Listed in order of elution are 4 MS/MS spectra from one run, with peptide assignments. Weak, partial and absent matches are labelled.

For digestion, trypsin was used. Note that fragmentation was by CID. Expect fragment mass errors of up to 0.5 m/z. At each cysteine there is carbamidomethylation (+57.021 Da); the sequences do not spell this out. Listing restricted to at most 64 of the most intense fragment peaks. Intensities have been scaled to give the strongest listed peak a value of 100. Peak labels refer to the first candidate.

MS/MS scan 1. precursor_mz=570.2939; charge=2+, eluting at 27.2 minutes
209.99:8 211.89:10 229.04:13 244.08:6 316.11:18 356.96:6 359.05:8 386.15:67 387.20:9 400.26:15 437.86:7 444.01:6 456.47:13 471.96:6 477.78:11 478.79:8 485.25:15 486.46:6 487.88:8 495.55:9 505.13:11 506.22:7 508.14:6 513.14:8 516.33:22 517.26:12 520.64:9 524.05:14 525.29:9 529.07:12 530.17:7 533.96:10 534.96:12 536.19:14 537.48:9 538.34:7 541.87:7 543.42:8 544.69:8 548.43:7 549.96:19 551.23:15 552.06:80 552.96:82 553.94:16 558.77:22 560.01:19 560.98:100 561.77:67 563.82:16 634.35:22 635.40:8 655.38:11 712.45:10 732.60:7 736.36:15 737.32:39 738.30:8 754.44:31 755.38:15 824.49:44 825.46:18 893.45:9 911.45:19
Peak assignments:
386.15  y3 +PNR
485.25  y4 +V
824.49  y7 +PEI
911.45  y8 +S
456.47  y8^2
229.04  b2 +NN
316.11  b3 +S
655.38  b6 +PEI
754.44  b7 +V
893.45  y8-H2O
736.36  b7-H2O
737.32  b7-NH3
560.98  precursor-H2O^2
387.20  y3+i
738.30  b7-NH3+i
755.38  b7+i
825.46  y7+i
Hits:
1. NNSPEIVPNR [90%]
Bonds covered: 4 of 9

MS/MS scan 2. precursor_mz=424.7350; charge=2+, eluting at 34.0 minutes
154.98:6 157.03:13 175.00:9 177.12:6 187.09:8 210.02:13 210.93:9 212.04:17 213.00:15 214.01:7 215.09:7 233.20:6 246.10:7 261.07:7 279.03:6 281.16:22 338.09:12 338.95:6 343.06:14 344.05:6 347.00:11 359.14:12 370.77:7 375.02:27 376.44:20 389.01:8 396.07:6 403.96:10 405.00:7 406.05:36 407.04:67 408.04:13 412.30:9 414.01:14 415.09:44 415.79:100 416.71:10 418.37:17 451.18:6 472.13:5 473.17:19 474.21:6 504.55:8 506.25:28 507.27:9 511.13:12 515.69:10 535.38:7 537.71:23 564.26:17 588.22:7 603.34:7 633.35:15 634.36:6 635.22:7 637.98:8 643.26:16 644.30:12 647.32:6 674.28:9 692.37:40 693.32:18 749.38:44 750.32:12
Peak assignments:
175.00  y1 +R
246.10  y2 +A
359.14  y3 +L
506.25  y4 +F
635.22  y5 +E
692.37  y6 +G
749.38  y7 +G
157.03  b2 +VG
343.06  b4 +GE
603.34  b6 +FL
674.28  b7 +A
472.13  b5-H2O
415.79  precursor-H2O^2
507.27  y4+i
693.32  y6+i
750.32  y7+i
Hits:
1. VGGEFLAR [95%]
Bonds covered: 7 of 7

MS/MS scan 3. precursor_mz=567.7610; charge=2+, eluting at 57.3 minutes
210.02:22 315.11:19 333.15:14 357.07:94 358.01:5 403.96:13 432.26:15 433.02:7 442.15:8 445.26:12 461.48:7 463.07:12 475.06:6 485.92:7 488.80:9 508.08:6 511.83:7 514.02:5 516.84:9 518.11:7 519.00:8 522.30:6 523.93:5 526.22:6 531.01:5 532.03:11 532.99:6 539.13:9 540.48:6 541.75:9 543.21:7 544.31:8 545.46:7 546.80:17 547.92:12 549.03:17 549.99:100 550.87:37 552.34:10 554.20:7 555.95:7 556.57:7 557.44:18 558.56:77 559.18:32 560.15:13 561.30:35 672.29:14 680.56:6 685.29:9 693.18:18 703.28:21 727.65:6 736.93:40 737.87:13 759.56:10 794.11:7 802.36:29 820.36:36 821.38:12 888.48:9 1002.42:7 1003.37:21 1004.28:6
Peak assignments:
463.07  y4
693.18  y6 +DD
442.15  b4
557.44  b5 +D
672.29  b6 +D
888.48  b8 +SE
1003.37  b9 +D
539.13  b5-H2O
558.56  precursor-H2O^2
Hits:
1. LSLQDDSEDL [95%]
Bonds covered: 5 of 9

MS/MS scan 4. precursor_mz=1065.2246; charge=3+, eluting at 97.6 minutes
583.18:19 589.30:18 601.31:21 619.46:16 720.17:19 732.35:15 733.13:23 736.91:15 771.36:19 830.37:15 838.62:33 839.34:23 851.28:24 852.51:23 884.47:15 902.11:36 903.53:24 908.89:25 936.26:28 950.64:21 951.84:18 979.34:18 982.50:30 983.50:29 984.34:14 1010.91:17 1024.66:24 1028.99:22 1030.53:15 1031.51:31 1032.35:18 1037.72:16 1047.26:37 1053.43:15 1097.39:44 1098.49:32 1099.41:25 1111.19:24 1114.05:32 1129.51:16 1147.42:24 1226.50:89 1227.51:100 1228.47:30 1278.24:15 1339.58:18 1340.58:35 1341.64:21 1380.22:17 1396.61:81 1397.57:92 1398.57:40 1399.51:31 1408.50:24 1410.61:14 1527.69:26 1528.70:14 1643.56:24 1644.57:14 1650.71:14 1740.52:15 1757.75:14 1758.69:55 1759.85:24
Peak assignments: nothing assigned
Hits: unknown